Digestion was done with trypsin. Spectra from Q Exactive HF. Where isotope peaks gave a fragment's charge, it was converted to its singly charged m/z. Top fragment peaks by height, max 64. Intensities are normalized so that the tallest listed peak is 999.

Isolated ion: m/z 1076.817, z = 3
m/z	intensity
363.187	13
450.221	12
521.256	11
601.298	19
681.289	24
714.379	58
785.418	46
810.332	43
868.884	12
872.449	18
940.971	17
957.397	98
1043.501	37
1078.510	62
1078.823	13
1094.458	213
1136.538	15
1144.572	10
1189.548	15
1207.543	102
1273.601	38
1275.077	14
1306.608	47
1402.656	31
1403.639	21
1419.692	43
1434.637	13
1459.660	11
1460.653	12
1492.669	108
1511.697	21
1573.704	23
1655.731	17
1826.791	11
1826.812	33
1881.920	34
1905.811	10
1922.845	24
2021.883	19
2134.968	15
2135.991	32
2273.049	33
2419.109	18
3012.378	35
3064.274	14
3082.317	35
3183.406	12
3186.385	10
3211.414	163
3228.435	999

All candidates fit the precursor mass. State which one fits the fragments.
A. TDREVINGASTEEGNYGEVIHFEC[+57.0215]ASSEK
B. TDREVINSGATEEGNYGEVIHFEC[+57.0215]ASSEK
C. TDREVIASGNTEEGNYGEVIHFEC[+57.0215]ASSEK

TDREVIASGNTEEGNYGEVIHFEC[+57.0215]ASSEK, option C. Tally of matched b and y ions: 28 for A, 28 for B and 30 for C.

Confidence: 0.99
Matched peaks: 363.187 -> y3, 450.221 -> y4, 521.256 -> y5, 601.298 -> b5, 681.289 -> y6, 714.379 -> b6, 785.418 -> b7, 810.332 -> y7, 868.884 -> b16^2, 872.449 -> b8, 957.397 -> y8, 1043.501 -> b10, 1094.458 -> y9, 1136.538 -> b21^2, 1144.572 -> b11, 1189.548 -> y10-18, 1207.543 -> y10, 1273.601 -> b12, 1306.608 -> y11, 1402.656 -> b13, 1459.660 -> b14, 1460.653 -> b14 isotope, 1492.669 -> y13, 1573.704 -> b15, 1655.731 -> y14, 1826.812 -> y16, 1905.811 -> b18-17, 1922.845 -> b18, 2021.883 -> b19, 2134.968 -> b20, 2419.109 -> b22, 3012.378 -> y27, 3064.274 -> b28-18, 3082.317 -> b28, 3228.435 -> prec